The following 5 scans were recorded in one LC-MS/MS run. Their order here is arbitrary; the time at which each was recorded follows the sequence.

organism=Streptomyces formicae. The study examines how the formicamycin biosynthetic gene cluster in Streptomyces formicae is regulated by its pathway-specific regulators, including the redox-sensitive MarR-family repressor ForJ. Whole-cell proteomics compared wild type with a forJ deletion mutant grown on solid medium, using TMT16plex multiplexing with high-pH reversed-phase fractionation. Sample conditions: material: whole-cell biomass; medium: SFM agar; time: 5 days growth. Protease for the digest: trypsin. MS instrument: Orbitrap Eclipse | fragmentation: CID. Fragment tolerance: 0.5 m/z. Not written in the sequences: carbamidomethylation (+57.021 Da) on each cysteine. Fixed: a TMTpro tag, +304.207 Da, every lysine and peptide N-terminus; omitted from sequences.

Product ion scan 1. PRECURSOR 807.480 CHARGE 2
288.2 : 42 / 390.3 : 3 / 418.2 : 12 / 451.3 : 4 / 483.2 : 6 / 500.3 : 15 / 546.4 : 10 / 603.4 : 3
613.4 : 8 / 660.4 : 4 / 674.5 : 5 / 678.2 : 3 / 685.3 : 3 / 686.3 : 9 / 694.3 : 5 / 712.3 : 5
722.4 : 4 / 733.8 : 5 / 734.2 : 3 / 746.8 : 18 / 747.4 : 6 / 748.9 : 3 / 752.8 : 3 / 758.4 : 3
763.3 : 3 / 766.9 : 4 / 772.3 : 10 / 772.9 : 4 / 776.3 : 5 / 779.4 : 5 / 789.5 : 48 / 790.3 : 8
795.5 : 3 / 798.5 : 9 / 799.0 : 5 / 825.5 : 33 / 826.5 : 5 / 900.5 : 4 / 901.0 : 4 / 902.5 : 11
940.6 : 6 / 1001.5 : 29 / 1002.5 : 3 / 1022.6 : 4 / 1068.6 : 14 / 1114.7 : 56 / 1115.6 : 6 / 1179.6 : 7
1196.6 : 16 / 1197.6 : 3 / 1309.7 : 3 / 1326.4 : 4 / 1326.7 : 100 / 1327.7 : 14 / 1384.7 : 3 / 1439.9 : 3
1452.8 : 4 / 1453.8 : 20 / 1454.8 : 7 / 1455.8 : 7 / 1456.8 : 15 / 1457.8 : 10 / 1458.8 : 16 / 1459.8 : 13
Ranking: {"LQGADLVIPDLR": "99%"}
Assignments:
288.2 : 42 <y2> / 390.3 : 3 <a1> / 418.2 : 12 <b1> / 451.3 : 4 <?> / 483.2 : 6 <y4-NH3> / 500.3 : 15 <y4> / 546.4 : 10 <b2> / 603.4 : 3 <b3>
613.4 : 8 <y5> / 660.4 : 4 <?> / 674.5 : 5 <b4> / 678.2 : 3 <?> / 685.3 : 3 <?> / 686.3 : 9 <?> / 694.3 : 5 <?> / 712.3 : 5 <?>
722.4 : 4 <?> / 733.8 : 5 <?> / 734.2 : 3 <?> / 746.8 : 18 <?> / 747.4 : 6 <?> / 748.9 : 3 <?> / 752.8 : 3 <?> / 758.4 : 3 <?>
763.3 : 3 <?> / 766.9 : 4 <?> / 772.3 : 10 <b5-NH3> / 772.9 : 4 <?> / 776.3 : 5 <?> / 779.4 : 5 <?> / 789.5 : 48 <b5> / 790.3 : 8 <b5 13C>
795.5 : 3 <?> / 798.5 : 9 <parent-H2O^2> / 799.0 : 5 <?> / 825.5 : 33 <y7> / 826.5 : 5 <y7 13C> / 900.5 : 4 <?> / 901.0 : 4 <?> / 902.5 : 11 <b6>
940.6 : 6 <y8> / 1001.5 : 29 <b7> / 1002.5 : 3 <b7 13C> / 1022.6 : 4 <?> / 1068.6 : 14 <y10> / 1114.7 : 56 <b8> / 1115.6 : 6 <b8 13C> / 1179.6 : 7 <y11-NH3>
1196.6 : 16 <y11> / 1197.6 : 3 <y11 13C> / 1309.7 : 3 <b10-NH3> / 1326.4 : 4 <?> / 1326.7 : 100 <b10> / 1327.7 : 14 <b10 13C> / 1384.7 : 3 <?> / 1439.9 : 3 <b11>
1452.8 : 4 <?> / 1453.8 : 20 <?> / 1454.8 : 7 <?> / 1455.8 : 7 <?> / 1456.8 : 15 <?> / 1457.8 : 10 <?> / 1458.8 : 16 <?> / 1459.8 : 13 <?>
tR = 87.9 min

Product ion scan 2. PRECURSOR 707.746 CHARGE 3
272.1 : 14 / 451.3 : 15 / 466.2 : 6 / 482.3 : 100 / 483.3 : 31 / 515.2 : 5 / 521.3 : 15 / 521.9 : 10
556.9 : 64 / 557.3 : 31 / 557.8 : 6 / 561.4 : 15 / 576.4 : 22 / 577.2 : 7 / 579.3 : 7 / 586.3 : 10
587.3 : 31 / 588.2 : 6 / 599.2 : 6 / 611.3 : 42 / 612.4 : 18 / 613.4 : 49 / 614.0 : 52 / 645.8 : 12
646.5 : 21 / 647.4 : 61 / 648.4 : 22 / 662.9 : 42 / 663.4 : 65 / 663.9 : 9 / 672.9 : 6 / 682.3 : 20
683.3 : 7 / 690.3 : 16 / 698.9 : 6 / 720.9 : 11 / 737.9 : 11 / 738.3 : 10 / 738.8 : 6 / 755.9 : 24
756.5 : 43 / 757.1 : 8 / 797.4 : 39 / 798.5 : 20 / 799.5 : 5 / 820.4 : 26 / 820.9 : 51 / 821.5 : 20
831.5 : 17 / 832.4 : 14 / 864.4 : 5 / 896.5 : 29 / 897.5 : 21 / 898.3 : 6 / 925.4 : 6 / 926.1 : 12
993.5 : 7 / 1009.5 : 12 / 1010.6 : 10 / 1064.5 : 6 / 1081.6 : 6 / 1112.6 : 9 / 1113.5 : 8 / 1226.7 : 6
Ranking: {"SALAPSPLAIVDAEPLPR": "99%"}
Assignments:
272.1 : 14 <y2> / 451.3 : 15 <?> / 466.2 : 6 <?> / 482.3 : 100 <y4> / 483.3 : 31 <y4 13C> / 515.2 : 5 <?> / 521.3 : 15 <b8^2> / 521.9 : 10 <?>
556.9 : 64 <b9^2> / 557.3 : 31 <?> / 557.8 : 6 <?> / 561.4 : 15 <?> / 576.4 : 22 <b3> / 577.2 : 7 <b3 13C> / 579.3 : 7 <?> / 586.3 : 10 <?>
587.3 : 31 <?> / 588.2 : 6 <?> / 599.2 : 6 <?> / 611.3 : 42 <y5> / 612.4 : 18 <y5 13C> / 613.4 : 49 <b10^2> / 614.0 : 52 <?> / 645.8 : 12 <y12^2>
646.5 : 21 <?> / 647.4 : 61 <b4> / 648.4 : 22 <b4 13C> / 662.9 : 42 <?> / 663.4 : 65 <b11^2> / 663.9 : 9 <?> / 672.9 : 6 <?> / 682.3 : 20 <y6>
683.3 : 7 <y6 13C> / 690.3 : 16 <?> / 698.9 : 6 <?> / 720.9 : 11 <b12^2> / 737.9 : 11 <y14^2> / 738.3 : 10 <?> / 738.8 : 6 <?> / 755.9 : 24 <b13^2>
756.5 : 43 <?> / 757.1 : 8 <?> / 797.4 : 39 <y7> / 798.5 : 20 <y7 13C> / 799.5 : 5 <?> / 820.4 : 26 <?> / 820.9 : 51 <b14^2> / 821.5 : 20 <?>
831.5 : 17 <b6> / 832.4 : 14 <?> / 864.4 : 5 <?> / 896.5 : 29 <y8> / 897.5 : 21 <y8 13C> / 898.3 : 6 <?> / 925.4 : 6 <b16^2> / 926.1 : 12 <?>
993.5 : 7 <?> / 1009.5 : 12 <y9> / 1010.6 : 10 <?> / 1064.5 : 6 <?> / 1081.6 : 6 <?> / 1112.6 : 9 <b9> / 1113.5 : 8 <b9 13C> / 1226.7 : 6 <?>
tR = 92.8 min

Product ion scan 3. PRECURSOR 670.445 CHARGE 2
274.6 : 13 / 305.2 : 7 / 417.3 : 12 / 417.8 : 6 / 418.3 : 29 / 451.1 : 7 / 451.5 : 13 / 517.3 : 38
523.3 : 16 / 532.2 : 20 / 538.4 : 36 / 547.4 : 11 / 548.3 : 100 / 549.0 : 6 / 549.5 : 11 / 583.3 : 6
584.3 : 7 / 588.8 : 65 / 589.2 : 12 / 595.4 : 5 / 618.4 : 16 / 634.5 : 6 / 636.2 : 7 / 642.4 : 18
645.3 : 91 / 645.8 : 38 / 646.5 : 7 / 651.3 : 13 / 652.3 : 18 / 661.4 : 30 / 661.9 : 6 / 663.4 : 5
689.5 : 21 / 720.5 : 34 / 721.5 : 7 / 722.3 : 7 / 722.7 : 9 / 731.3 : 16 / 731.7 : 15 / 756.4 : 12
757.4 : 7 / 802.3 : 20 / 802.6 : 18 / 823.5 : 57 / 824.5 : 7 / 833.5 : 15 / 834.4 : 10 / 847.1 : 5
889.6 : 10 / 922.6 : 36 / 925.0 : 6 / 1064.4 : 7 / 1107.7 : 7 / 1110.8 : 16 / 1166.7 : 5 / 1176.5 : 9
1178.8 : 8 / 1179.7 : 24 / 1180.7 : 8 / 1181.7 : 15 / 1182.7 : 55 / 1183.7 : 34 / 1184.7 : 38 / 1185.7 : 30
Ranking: {"LVTALSK": "99%"}
Assignments:
274.6 : 13 <?> / 305.2 : 7 <?> / 417.3 : 12 <?> / 417.8 : 6 <?> / 418.3 : 29 <b1> / 451.1 : 7 <?> / 451.5 : 13 <?> / 517.3 : 38 <b2>
523.3 : 16 <?> / 532.2 : 20 <?> / 538.4 : 36 <y2> / 547.4 : 11 <?> / 548.3 : 100 <?> / 549.0 : 6 <?> / 549.5 : 11 <?> / 583.3 : 6 <?>
584.3 : 7 <?> / 588.8 : 65 <?> / 589.2 : 12 <?> / 595.4 : 5 <?> / 618.4 : 16 <b3> / 634.5 : 6 <y3-NH3> / 636.2 : 7 <?> / 642.4 : 18 <?>
645.3 : 91 <?> / 645.8 : 38 <?> / 646.5 : 7 <?> / 651.3 : 13 <y3> / 652.3 : 18 <?> / 661.4 : 30 <?> / 661.9 : 6 <?> / 663.4 : 5 <?>
689.5 : 21 <b4> / 720.5 : 34 <?> / 721.5 : 7 <?> / 722.3 : 7 <?> / 722.7 : 9 <?> / 731.3 : 16 <?> / 731.7 : 15 <?> / 756.4 : 12 <?>
757.4 : 7 <?> / 802.3 : 20 <?> / 802.6 : 18 <b5> / 823.5 : 57 <y5> / 824.5 : 7 <y5 13C> / 833.5 : 15 <?> / 834.4 : 10 <?> / 847.1 : 5 <?>
889.6 : 10 <b6> / 922.6 : 36 <y6> / 925.0 : 6 <?> / 1064.4 : 7 <?> / 1107.7 : 7 <?> / 1110.8 : 16 <?> / 1166.7 : 5 <?> / 1176.5 : 9 <?>
1178.8 : 8 <?> / 1179.7 : 24 <?> / 1180.7 : 8 <?> / 1181.7 : 15 <?> / 1182.7 : 55 <?> / 1183.7 : 34 <?> / 1184.7 : 38 <?> / 1185.7 : 30 <?>
tR = 71.1 min

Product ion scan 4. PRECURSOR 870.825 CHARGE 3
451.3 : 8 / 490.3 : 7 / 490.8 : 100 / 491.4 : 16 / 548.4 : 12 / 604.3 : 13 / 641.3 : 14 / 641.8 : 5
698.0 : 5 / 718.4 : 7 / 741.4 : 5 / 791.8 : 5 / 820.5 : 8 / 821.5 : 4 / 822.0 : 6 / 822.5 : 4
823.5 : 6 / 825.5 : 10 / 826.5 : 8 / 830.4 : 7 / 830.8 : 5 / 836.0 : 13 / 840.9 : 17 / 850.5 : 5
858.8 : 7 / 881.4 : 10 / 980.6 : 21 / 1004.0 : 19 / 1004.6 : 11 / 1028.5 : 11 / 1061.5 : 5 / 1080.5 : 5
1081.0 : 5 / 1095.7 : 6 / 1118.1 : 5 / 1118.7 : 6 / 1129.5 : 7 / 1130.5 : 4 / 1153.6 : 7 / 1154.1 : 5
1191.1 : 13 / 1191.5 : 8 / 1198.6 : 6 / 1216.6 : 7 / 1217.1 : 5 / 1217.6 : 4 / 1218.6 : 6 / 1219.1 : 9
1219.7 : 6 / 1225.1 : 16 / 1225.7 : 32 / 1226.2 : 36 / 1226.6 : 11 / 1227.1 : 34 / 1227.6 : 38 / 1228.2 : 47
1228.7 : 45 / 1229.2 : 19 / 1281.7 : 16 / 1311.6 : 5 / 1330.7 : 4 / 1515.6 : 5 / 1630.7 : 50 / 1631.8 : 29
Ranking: {"ALDNYFTSLGEDPKK": "99%"}
Assignments:
451.3 : 8 <y1> / 490.3 : 7 <?> / 490.8 : 100 <y3^2> / 491.4 : 16 <?> / 548.4 : 12 <y4^2> / 604.3 : 13 <b3> / 641.3 : 14 <y6^2> / 641.8 : 5 <?>
698.0 : 5 <y7^2> / 718.4 : 7 <b4> / 741.4 : 5 <y8^2> / 791.8 : 5 <?> / 820.5 : 8 <?> / 821.5 : 4 <?> / 822.0 : 6 <?> / 822.5 : 4 <?>
823.5 : 6 <?> / 825.5 : 10 <?> / 826.5 : 8 <?> / 830.4 : 7 <?> / 830.8 : 5 <?> / 836.0 : 13 <?> / 840.9 : 17 <?> / 850.5 : 5 <?>
858.8 : 7 <?> / 881.4 : 10 <b5> / 980.6 : 21 <y3> / 1004.0 : 19 <y12^2> / 1004.6 : 11 <?> / 1028.5 : 11 <b6> / 1061.5 : 5 <y13^2> / 1080.5 : 5 <b14^2>
1081.0 : 5 <?> / 1095.7 : 6 <y4> / 1118.1 : 5 <y14^2> / 1118.7 : 6 <?> / 1129.5 : 7 <b7> / 1130.5 : 4 <b7 13C> / 1153.6 : 7 <?> / 1154.1 : 5 <?>
1191.1 : 13 <?> / 1191.5 : 8 <?> / 1198.6 : 6 <b8-H2O> / 1216.6 : 7 <b8> / 1217.1 : 5 <?> / 1217.6 : 4 <?> / 1218.6 : 6 <?> / 1219.1 : 9 <?>
1219.7 : 6 <?> / 1225.1 : 16 <?> / 1225.7 : 32 <?> / 1226.2 : 36 <?> / 1226.6 : 11 <?> / 1227.1 : 34 <?> / 1227.6 : 38 <?> / 1228.2 : 47 <?>
1228.7 : 45 <?> / 1229.2 : 19 <?> / 1281.7 : 16 <y6> / 1311.6 : 5 <b9-H2O> / 1330.7 : 4 <?> / 1515.6 : 5 <b11> / 1630.7 : 50 <b12> / 1631.8 : 29 <b12 13C>
tR = 82.3 min

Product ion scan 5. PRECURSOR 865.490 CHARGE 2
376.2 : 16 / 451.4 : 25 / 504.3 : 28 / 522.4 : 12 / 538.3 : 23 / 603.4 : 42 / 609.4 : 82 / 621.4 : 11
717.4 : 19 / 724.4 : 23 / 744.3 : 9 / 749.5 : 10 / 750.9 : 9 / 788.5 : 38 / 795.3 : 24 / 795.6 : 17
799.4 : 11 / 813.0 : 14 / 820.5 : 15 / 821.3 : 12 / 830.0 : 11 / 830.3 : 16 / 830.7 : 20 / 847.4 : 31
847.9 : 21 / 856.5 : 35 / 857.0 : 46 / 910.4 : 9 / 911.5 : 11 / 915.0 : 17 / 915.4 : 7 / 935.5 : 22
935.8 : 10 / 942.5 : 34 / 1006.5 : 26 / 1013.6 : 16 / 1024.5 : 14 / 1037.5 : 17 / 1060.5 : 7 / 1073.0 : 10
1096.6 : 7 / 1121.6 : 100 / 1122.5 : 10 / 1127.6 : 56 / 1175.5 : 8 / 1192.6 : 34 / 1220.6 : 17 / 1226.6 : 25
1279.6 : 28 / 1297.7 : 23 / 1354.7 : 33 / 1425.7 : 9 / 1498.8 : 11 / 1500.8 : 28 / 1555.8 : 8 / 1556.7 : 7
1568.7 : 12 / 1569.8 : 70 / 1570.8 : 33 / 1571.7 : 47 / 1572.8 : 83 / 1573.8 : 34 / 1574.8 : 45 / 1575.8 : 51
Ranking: {"AGAVNAFADASK": "99%"}
Assignments:
376.2 : 16 <b1> / 451.4 : 25 <y1> / 504.3 : 28 <b3> / 522.4 : 12 <?> / 538.3 : 23 <y2> / 603.4 : 42 <b4> / 609.4 : 82 <y3> / 621.4 : 11 <?>
717.4 : 19 <b5> / 724.4 : 23 <y4> / 744.3 : 9 <?> / 749.5 : 10 <?> / 750.9 : 9 <?> / 788.5 : 38 <b6> / 795.3 : 24 <y5> / 795.6 : 17 <?>
799.4 : 11 <?> / 813.0 : 14 <?> / 820.5 : 15 <?> / 821.3 : 12 <?> / 830.0 : 11 <?> / 830.3 : 16 <?> / 830.7 : 20 <?> / 847.4 : 31 <?>
847.9 : 21 <?> / 856.5 : 35 <parent-H2O^2> / 857.0 : 46 <?> / 910.4 : 9 <?> / 911.5 : 11 <?> / 915.0 : 17 <?> / 915.4 : 7 <?> / 935.5 : 22 <b7>
935.8 : 10 <?> / 942.5 : 34 <y6> / 1006.5 : 26 <b8> / 1013.6 : 16 <y7> / 1024.5 : 14 <?> / 1037.5 : 17 <?> / 1060.5 : 7 <?> / 1073.0 : 10 <?>
1096.6 : 7 <?> / 1121.6 : 100 <b9> / 1122.5 : 10 <b9 13C> / 1127.6 : 56 <y8> / 1175.5 : 8 <b10-NH3> / 1192.6 : 34 <b10> / 1220.6 : 17 <?> / 1226.6 : 25 <y9>
1279.6 : 28 <b11> / 1297.7 : 23 <y10> / 1354.7 : 33 <y11> / 1425.7 : 9 <?> / 1498.8 : 11 <?> / 1500.8 : 28 <?> / 1555.8 : 8 <?> / 1556.7 : 7 <?>
1568.7 : 12 <?> / 1569.8 : 70 <?> / 1570.8 : 33 <?> / 1571.7 : 47 <?> / 1572.8 : 83 <?> / 1573.8 : 34 <?> / 1574.8 : 45 <?> / 1575.8 : 51 <?>
tR = 65.1 min